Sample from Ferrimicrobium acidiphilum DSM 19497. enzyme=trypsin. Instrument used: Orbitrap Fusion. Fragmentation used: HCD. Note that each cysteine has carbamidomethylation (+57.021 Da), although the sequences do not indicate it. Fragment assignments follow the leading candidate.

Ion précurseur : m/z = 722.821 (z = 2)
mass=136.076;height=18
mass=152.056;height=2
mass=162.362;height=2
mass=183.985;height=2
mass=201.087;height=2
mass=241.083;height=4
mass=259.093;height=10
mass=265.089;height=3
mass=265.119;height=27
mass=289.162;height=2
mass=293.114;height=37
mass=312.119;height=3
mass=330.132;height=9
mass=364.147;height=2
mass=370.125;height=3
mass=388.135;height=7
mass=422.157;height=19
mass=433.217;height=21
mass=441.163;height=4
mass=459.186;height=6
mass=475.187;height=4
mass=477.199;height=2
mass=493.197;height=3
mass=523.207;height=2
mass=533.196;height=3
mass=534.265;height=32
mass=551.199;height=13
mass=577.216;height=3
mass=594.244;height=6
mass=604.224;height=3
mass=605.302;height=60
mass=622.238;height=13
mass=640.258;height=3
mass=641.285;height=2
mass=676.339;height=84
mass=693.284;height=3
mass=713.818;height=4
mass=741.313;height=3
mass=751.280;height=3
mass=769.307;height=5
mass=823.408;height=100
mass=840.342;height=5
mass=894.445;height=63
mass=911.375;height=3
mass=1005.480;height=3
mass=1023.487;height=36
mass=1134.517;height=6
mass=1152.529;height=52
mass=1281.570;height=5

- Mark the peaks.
  823.408 [y9] | 676.339 [y8] | 894.445 [y10] | 605.302 [y7] | 1152.529 [y12] | 293.114 [b2] | 1023.487 [y11] | 534.265 [y6] | 265.119 [a2] | 433.217 [y5] | 422.157 [b3] | 136.076 [imm. Y] | 622.238 [b5] | 551.199 [b4] | 259.093 [internal EE] | 330.132 [internal EEA] | 388.135 [internal EEE] | 1134.517 [y12-18] | 594.244 [a5] | 769.307 [b6] | 1281.570 [y13] | 840.342 [b7] | 241.083 [internal EE-18] | 713.818 [precursor-18^2] | 1005.480 [y11-18] | 911.375 [b8] | 604.224 [b5-18] | 741.313 [a6] | 370.125 [internal EEE-18] | 312.119 [internal EEA-18] | 201.087 [internal EA] | 523.207 [a4] | 641.285 [y13^2] | 289.162 [y3] | 477.199 [internal EEAF]

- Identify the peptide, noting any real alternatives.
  {"YEEEAFAATGSGGR": "99%"}

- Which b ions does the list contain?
  b2, b3, b4, b5, b6, b7 and b8.